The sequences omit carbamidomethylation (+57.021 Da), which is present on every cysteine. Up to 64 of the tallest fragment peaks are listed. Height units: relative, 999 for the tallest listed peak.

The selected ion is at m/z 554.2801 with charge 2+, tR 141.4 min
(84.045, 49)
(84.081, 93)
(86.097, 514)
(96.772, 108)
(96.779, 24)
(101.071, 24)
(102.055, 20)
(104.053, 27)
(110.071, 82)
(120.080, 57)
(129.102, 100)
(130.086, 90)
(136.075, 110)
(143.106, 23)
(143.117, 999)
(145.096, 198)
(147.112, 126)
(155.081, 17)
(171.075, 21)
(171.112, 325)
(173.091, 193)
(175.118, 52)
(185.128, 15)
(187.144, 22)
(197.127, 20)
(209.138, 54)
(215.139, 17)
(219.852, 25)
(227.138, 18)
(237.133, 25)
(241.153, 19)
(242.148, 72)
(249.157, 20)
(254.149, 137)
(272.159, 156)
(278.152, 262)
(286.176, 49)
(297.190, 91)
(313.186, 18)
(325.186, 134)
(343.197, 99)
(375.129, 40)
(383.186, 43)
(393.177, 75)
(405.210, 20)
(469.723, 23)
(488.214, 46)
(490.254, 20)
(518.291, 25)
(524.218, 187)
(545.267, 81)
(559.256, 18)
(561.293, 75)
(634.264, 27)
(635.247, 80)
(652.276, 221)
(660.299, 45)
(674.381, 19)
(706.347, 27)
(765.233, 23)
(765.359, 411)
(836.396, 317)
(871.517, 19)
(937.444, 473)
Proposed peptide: GITALQMDMK, very high
Molecular formula: C46H82N12O15S2
Mass error: -0.7 ppm
Precursor neutral mass: 1106.546 Da
Order not fixed by the main ion series: G1-I2
Assigned peaks: y1 (147.112); y2 (278.152); y3 (393.177); y4 (524.218); y5 (652.276); y6 (765.359); y6++ (383.186); y7 (836.396); y8 (937.444); b2 (171.112); b3 (272.159); b4 (343.197); y1-H2O (129.102); y1-NH3 (130.086); y5-H2O (634.264); y5-NH3 (635.247); b3-H2O (254.149); b4-H2O (325.186); a2 (143.117); precursor-H2O++ (545.267); internal-TA-CO (145.096); internal-TA-H2O (155.081); internal-TA (173.091); internal-AL (185.128); internal-IT-CO (187.144); internal-IT-H2O (197.127); internal-IT (215.139); internal-LQ (242.148); internal-ITA (286.176); internal-ALQ (313.186); internal-QMD (375.129); internal-LQMD (488.214); Imm-Q-NH3 (84.045); Imm-K-NH3 (84.081); Imm-L/I (86.097); Imm-Q (101.071); Imm-M (104.053)

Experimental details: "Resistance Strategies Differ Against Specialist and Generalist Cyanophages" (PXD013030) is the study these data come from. Sample details: organism: Synechococcus; treatment: cyanophage infection. The digesting enzyme was trypsin. Instrument used: Q Exactive. Fragmentation used: HCD.